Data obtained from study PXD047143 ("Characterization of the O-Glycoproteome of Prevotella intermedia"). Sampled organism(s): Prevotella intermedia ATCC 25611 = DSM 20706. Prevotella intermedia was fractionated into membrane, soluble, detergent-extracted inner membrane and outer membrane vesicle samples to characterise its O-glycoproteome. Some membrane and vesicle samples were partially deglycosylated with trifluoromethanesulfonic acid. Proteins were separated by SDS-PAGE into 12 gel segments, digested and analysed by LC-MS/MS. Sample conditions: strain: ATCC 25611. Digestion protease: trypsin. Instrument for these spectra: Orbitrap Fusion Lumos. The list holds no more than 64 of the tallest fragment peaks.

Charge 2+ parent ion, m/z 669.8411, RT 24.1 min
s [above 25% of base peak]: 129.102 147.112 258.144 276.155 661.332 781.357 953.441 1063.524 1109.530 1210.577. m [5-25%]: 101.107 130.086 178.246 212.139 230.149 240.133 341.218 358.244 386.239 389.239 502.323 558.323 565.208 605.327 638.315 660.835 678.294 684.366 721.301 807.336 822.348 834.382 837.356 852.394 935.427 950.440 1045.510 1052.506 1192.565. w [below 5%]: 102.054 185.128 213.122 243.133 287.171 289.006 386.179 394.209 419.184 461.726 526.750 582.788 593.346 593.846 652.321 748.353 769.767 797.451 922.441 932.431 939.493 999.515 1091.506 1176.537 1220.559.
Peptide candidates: {"KTGVTAGC(cys)IIEK": "likely"}
Observed mass: 1337.668 Da
Assignments:
| m/z | ion |
|---|---|
| 147.112 | y1 |
| 276.155 | y2 |
| 389.239 | y3 |
| 502.323 | y4 |
| 781.357 | y6 |
| 852.394 | y7 |
| 953.441 | y8 |
| 1052.506 | y9 |
| 1109.530 | y10 |
| 1210.577 | y11 |
| 230.149 | b2 |
| 287.171 | b3 |
| 386.239 | b4 |
| 558.323 | b6 |
| 837.356 | b8 |
| 419.184 | b8^2 |
| 950.440 | b9 |
| 1063.524 | b10 |
| 1192.565 | b11 |
| 129.102 | y1-18 |
| 130.086 | y1-17 |
| 258.144 | y2-18 |
| 834.382 | y7-18 |
| 935.427 | y8-18 |
| 212.139 | b2-18 |
| 213.122 | b2-17 |
| 932.431 | b9-18 |
| 1045.510 | b10-18 |
| 101.107 | a1 |
| 358.244 | a4 |
| 922.441 | a9 |
| 660.835 | prec-18^2 |
| 661.332 | prec-17^2 |
| 243.133 | int IE |
| 102.054 | E immonium |